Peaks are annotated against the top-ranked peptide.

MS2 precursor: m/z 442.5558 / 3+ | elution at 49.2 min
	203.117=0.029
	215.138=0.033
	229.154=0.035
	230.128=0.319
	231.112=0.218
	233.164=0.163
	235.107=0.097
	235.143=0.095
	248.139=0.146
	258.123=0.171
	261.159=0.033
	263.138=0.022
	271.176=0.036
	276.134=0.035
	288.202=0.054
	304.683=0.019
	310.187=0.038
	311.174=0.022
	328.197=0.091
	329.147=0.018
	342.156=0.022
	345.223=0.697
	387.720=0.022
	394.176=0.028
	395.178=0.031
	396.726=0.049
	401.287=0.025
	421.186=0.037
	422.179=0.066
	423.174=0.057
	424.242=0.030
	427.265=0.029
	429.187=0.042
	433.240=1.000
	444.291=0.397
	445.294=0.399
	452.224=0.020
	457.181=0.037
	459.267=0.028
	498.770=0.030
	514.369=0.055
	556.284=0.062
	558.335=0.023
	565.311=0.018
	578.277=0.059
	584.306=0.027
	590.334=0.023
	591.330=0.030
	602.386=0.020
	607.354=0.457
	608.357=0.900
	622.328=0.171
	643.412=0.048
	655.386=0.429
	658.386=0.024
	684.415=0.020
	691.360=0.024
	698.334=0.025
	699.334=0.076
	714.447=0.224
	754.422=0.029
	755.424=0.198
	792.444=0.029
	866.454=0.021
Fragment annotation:
- 345.223: y3
- 655.386: y6
- 328.197: y6^2
- 556.284: y10^2
- 396.726: y7^2
- 498.770: y9^2
- 792.444: y7
- 459.267: y4
- 558.335: y5
Proposed sequence: DVDGFHPVNIGR
Chance of being right: 0.95
Monoisotopic mass: 1324.6524 Da | Bonds covered: 7 of 11 | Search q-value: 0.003

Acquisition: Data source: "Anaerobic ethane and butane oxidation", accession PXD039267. Experimental condition: organism: enrichment culture dominated by Candidatus Alkanivorans nitratireducens; material: enrichment culture cells; treatment: butane and nitrate; time: Phase 1 (nitrate reduction); setting: anaerobic bioreactor. Proteins were subjected to digestion with trypsin. Tandem mass spectra were obtained on Q Exactive by means of HCD fragmentation.